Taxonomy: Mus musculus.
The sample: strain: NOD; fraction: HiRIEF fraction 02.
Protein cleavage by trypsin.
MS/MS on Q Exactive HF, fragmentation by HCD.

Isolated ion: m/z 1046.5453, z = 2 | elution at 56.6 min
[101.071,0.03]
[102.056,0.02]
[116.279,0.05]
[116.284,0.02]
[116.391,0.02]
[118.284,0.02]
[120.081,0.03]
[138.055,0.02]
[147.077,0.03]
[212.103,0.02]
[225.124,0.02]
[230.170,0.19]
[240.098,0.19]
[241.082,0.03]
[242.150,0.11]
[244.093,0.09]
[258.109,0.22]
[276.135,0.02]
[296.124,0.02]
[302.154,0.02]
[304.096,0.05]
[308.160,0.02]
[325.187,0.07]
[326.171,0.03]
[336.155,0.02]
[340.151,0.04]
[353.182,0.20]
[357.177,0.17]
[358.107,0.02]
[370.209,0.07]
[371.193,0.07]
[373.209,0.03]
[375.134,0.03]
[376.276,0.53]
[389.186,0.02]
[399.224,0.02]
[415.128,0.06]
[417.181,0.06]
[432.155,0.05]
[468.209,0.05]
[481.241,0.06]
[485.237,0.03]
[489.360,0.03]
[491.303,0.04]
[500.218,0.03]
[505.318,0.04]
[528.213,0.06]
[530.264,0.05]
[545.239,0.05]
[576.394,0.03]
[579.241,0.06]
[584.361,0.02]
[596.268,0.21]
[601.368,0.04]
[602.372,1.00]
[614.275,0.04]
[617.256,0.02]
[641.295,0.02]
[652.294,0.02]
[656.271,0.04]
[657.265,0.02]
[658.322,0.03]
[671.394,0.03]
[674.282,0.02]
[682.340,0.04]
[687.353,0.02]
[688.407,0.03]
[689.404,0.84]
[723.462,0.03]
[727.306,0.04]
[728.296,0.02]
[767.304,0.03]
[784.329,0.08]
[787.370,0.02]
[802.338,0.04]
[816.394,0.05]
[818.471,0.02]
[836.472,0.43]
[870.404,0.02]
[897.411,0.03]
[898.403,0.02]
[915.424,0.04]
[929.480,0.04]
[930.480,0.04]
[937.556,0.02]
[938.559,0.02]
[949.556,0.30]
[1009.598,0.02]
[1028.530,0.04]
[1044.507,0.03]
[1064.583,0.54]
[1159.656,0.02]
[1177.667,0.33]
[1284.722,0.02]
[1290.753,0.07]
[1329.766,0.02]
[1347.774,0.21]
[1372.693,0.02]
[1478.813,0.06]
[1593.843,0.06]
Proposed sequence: EQLQDMGLIDLFSPEK(tmt) (almost certain, 99%)
Formula: C90[13C]4H151N20[15N]O30S; Monoisotopic mass: 2091.0761 Da; Share of listed intensity explained: 80%; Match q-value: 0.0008; From protein: Antithrombin-III (Serpinc1, P32261); Position in protein: 366-381
Labelled peaks: 376.28 is y1 +K(tmt), 505.32 is y2 +E, 602.37 is y3 +P, 689.40 is y4 +S, 836.47 is y5 +F, 949.56 is y6 +L, 1064.58 is y7 +D, 1177.67 is y8 +I, 1290.75 is y9 +L, 1347.77 is y10 +G, 1478.81 is y11 +M, 1593.84 is y12 +D, 258.11 is b2 +EQ, 371.19 is b3 +L, 614.28 is b5 +QD, 802.34 is b7 +MG, 915.42 is b8 +L, 584.36 is y3-H2O, 671.39 is y4-H2O, 1159.66 is y8-H2O, 1329.77 is y10-H2O, 240.10 is b2-H2O, 241.08 is b2-NH3, 353.18 is b3-H2O, 481.24 is b4-H2O, 596.27 is b5-H2O, 727.31 is b6-H2O, 728.30 is b6-NH3, 784.33 is b7-H2O, 897.41 is b8-H2O, 898.40 is b8-NH3, 102.06 is a1, 242.15 is QL internal, 244.09 is QD internal, 302.15 is MGL internal, 304.10 is DMG internal, 357.18 is LQD internal, 370.21 is QLQ internal, 375.13 is QDM internal, 399.22 is GLID internal, 417.18 is DMGL internal, 432.16 is QDMG internal, 485.24 is QLQD internal, 101.07 is imm(Q), 120.08 is imm(F), 230.17 is intact tag